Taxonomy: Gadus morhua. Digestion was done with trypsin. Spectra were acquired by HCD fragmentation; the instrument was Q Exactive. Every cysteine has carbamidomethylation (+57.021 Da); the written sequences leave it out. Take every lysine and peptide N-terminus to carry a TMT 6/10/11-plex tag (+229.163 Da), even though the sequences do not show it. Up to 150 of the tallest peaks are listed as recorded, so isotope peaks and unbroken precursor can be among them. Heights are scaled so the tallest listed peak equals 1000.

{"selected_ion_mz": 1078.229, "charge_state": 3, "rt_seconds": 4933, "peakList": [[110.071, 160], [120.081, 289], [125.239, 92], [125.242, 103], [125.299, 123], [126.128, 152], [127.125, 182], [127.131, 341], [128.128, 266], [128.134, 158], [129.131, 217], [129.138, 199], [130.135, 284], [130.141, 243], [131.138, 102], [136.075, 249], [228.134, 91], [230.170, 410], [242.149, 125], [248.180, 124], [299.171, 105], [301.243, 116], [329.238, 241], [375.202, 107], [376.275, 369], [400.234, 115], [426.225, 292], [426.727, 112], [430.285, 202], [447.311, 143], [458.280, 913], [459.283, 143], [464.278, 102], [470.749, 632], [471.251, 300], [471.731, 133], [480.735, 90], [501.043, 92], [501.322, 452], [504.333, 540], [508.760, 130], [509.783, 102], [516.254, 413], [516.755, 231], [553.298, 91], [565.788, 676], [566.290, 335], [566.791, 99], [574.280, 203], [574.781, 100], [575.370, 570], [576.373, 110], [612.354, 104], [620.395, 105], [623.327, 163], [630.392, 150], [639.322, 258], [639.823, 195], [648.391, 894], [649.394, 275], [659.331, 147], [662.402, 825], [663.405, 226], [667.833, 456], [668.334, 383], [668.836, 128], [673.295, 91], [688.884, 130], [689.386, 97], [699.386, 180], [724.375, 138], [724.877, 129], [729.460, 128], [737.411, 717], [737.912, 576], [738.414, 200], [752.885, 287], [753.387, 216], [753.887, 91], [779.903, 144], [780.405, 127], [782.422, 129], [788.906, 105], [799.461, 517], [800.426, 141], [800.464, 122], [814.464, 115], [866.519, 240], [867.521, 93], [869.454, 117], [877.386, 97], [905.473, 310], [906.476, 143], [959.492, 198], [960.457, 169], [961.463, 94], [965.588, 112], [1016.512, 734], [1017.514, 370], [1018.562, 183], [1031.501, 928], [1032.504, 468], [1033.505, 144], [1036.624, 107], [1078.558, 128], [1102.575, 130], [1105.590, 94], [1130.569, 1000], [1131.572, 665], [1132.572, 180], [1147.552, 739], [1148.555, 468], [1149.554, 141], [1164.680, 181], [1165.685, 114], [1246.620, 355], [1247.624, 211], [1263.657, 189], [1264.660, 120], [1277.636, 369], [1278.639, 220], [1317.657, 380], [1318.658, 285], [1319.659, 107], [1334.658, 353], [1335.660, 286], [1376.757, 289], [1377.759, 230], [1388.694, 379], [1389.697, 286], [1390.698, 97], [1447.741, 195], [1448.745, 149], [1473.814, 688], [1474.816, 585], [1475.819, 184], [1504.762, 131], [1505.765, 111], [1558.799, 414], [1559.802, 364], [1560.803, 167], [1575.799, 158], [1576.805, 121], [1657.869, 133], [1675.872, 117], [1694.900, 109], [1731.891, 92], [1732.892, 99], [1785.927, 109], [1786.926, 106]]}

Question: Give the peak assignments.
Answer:
ion	m/z
imm. H	110.07
imm. F	120.08
reporter	126.13
reporter	127.13
reporter	127.13
reporter	128.13
reporter	128.13
reporter	129.13
reporter	129.14
reporter	130.14
reporter	130.14
reporter	131.14
GLG internal	228.13
whole tag	230.17
LGA internal	242.15
GLGA internal	299.17
a1	301.24
b1	329.24
AVFG internal	375.20
y1	376.28
y6++	400.23
a2	430.29
y2	447.31
b2	458.28
b2 isotope	459.28
y7-NH3++	471.73
y3	504.33
y8++	508.76
y9++	574.28
y9++ isotope	574.78
y4	575.37
y4 isotope	576.37
b4	612.35
y11++	659.33
y5	662.40
y5 isotope	663.41
b5	699.39
y14++	779.90
y14++ isotope	780.41
b6-H2O	782.42
y6	799.46
b6	800.43
y6 isotope	800.46
y7	959.49
b7	960.46
b7 isotope	961.46
y8	1016.51
y8 isotope	1017.51
b8	1031.50
b8 isotope	1032.50
b8 2nd isotope	1033.51
a9	1102.58
b9	1130.57
b9 isotope	1131.57
b9 2nd isotope	1132.57
y9	1147.55
y9 isotope	1148.56
y9 2nd isotope	1149.55
y10	1246.62
y10 isotope	1247.62
b10	1277.64
b10 isotope	1278.64
y11	1317.66
y11 isotope	1318.66
y11 2nd isotope	1319.66
b11	1334.66
b11 isotope	1335.66
y12	1388.69
y12 isotope	1389.70
y12 2nd isotope	1390.70
b12	1447.74
b12 isotope	1448.75
b13	1504.76
b13 isotope	1505.77
y14	1558.80
y14 isotope	1559.80
y14 2nd isotope	1560.80
b14	1575.80
b14 isotope	1576.81
y15	1657.87
b16	1731.89
b16 isotope	1732.89
y17	1785.93
y17 isotope	1786.93

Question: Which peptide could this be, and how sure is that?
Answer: VEPGSTCAVFGLGAVGLAAVMGCHSAGAK
Confidence: near certain, 99%